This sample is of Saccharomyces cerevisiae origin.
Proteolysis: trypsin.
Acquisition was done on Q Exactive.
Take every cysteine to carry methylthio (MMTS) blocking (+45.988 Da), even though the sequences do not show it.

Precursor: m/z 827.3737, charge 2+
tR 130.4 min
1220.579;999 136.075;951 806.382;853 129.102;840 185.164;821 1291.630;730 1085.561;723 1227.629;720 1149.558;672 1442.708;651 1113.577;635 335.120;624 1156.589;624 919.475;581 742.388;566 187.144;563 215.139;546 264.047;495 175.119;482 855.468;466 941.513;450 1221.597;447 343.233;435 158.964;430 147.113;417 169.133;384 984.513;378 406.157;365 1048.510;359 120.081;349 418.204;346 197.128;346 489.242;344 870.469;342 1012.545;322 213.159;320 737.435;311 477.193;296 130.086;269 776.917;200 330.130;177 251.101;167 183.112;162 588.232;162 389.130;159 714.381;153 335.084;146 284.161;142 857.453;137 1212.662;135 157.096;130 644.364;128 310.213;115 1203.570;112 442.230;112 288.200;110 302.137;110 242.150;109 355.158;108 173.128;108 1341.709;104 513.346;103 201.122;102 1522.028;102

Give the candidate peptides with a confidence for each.
GCGVAATELGM[Oxidation]LAGADR (prob. 99%)

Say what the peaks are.
| m/z | ion |
|---|---|
| 806.382 | y8 |
| 1291.630 | y13 |
| 1085.561 | y11-CH4SO |
| 1227.629 | y13-CH4SO |
| 1149.558 | y11 |
| 1156.589 | y12-CH4SO |
| 919.475 | y9 |
| 742.388 | y8-CH4SO |
| 264.047 | b3 |
| 175.119 | y1 |
| 855.468 | y9-CH4SO |
| 984.513 | y10-CH4SO |
| 1048.510 | y10 |
| 418.204 | y4 |
| 489.242 | y5 |
| 588.232 | b7-H2O |
| 1203.570 | y12-NH3 |
| 302.137 | ATE internal |
| 242.150 | VAA internal |

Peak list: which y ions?
y1, y4, y5, y8, y9, y10, y11 and y13.

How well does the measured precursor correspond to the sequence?
We calculate m/z 827.3733, so the error is +0.5 ppm.

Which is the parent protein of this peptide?
2-isopropylmalate synthase 2, mitochondrial (LEU9, Q12166), residues 280 to 296 (shared; other genes: 1).